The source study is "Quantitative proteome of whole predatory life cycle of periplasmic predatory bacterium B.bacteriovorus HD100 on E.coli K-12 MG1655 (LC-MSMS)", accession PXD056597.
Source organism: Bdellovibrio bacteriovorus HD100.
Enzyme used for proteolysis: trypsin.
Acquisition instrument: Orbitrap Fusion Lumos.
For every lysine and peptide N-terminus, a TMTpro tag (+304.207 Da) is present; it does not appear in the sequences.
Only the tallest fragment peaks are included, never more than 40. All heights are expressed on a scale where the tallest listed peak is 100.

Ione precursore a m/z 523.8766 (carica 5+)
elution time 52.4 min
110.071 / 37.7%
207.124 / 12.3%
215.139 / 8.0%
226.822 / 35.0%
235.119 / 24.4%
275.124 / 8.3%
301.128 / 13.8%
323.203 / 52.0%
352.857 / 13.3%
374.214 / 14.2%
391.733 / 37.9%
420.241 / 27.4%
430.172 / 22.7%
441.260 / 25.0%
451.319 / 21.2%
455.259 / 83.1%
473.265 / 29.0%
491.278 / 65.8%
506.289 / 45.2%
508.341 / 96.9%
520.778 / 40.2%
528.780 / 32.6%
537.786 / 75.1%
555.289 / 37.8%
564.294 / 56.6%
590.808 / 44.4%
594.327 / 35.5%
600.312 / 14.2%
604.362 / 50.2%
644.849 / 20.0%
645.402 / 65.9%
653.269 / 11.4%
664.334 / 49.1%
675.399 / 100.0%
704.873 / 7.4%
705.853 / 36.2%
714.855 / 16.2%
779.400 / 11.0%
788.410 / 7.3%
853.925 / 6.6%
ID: DALAPHMSAETLEYHHGK
Confidence in the match: 99%
Alternative assignments: none found
Modifications: only the fixed ones
Elemental formula: C103[13C]14H181N27[15N]4O34S
Error: +0.3 ppm
Backbone bonds with an ion: 15 of 17
Species: Bdellovibrio bacteriovorus
Measured neutral mass: 2614.347 Da
Residues the ladder does not order: P5-H6, A9-E10
Assignments: immonium H at 110.07 | internal PH-CO at 207.12 | internal TL at 215.14 | internal PH at 235.12 | internal HH at 275.12 | internal YH at 301.13 | y3++ at 323.20 | y4++ at 391.73 | b1+ at 420.24 | internal EYH at 430.17 | y1+ at 451.32 | b6++ at 455.26 | y5++ at 473.27 | b2+ at 491.28 | y2+ at 508.34 | b7++ at 520.78 | y6-H2O++ at 528.78 | y6++ at 537.79 | b8-H2O++ at 555.29 | b8++ at 564.29 | b9-H2O++ at 590.81 | y7++ at 594.33 | b3+ at 604.36 | y8++ at 644.85 | y3+ at 645.40 | internal PHMSAE at 653.27 | b10++ at 664.33 | b4+ at 675.40 | b11-H2O++ at 705.85 | b11++ at 714.86 | y11-H2O++ at 779.40 | y11++ at 788.41 | y12++ at 853.93